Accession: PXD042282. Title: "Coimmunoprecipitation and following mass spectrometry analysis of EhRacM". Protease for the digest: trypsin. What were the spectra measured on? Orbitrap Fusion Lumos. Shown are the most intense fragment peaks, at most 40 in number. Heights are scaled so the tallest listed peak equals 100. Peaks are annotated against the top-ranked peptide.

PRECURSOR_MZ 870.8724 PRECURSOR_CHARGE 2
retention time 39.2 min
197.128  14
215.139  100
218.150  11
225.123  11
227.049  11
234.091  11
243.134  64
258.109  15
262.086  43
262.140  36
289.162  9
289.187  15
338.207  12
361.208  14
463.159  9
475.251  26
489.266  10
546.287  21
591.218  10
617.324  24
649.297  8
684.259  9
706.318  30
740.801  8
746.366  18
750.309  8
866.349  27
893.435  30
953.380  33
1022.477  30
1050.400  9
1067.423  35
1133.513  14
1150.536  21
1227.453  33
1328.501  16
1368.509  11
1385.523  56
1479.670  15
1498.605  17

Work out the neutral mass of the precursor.
Neutral mass = 2 × (m/z − 1.00728) = 1739.730 Da.

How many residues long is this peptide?
16 amino acid residues.

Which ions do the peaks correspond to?
| m/z | ion |
|---|---|
| 218.150 | y2+ |
| 289.187 | y3+ |
| 475.251 | y5+ |
| 546.287 | y6+ |
| 617.324 | y7+ |
| 746.366 | y8+ |
| 893.435 | y9+ |
| 1022.477 | y10+ |
| 1150.536 | y11+ |
| 1479.670 | y14+ |
| 262.086 | b2+ |
| 463.159 | b4+ |
| 591.218 | b5+ |
| 1133.513 | y11-NH3+ |
| 234.091 | a2+ |
| 258.109 | internal AGE |

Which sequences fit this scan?
TC(cam)SNQQEFEAAGEAAK
Match confidence: fairly confident
Not ruled out: n/a
Looks chimeric with: EILGTC(cam)NSC(cam)GC(cam)QVDK, 2+, precursor 870.87. Ions: b2+ 243.134, y2+ 262.140, y3+ 361.208, y4+ 489.266, y5+ 649.297, y6+ 706.318, y7+ 866.349, y8+ 953.380, y9+ 1067.423, y10+ 1227.453, y11+ 1328.501, y12+ 1385.523, y13+ 1498.605